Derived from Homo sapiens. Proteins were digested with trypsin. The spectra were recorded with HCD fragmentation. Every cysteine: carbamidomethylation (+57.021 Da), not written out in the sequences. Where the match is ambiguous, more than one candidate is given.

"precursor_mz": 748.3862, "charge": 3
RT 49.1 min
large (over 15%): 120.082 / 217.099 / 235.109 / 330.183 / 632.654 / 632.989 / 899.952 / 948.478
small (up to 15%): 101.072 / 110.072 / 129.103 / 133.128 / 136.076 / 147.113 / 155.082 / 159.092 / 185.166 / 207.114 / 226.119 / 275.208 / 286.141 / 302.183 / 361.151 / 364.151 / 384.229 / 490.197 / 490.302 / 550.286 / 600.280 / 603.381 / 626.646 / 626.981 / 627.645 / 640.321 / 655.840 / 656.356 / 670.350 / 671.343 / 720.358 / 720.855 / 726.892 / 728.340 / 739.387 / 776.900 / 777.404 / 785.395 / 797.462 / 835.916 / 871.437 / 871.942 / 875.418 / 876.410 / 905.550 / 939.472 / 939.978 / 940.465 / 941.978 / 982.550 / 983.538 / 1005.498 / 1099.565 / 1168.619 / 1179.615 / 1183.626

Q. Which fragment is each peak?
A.
* 147.113 = y1 +K
* 275.208 = y2 +K
* 490.302 = y4 +SQ
* 603.381 = y5 +L
* 797.462 = y7 +GH
* 982.550 = y9 +GQ
* 1168.619 = y11 +GE
* 785.395 = y14++ +CLQ
* 835.916 = y15++ +T
* 871.437 = y16++ +A
* 899.952 = y17++ +G
* 948.478 = y18++ +P
* 632.654 = y18+++
* 670.350 = y19+++ +L
* 235.109 = b2 +FS
* 129.103 = y1-H2O
* 640.321 = y12-NH3++
* 939.472 = y18-H2O++
* 939.978 = y18-NH3++
* 217.099 = b2-H2O
* 330.183 = b3-H2O
* 207.114 = a2
* 155.082 = internal PG
* 226.119 = internal PGA
* 600.280 = internal PGATCL
* 101.072 = immonium Q
* 110.072 = immonium H
* 120.082 = immonium F
* 632.989 = y18+++ iso1
* 871.942 = y16++ iso1

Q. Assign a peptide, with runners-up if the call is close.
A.
1. FSLPGATCLQGEGQGHLSQKK (prob. 0.99)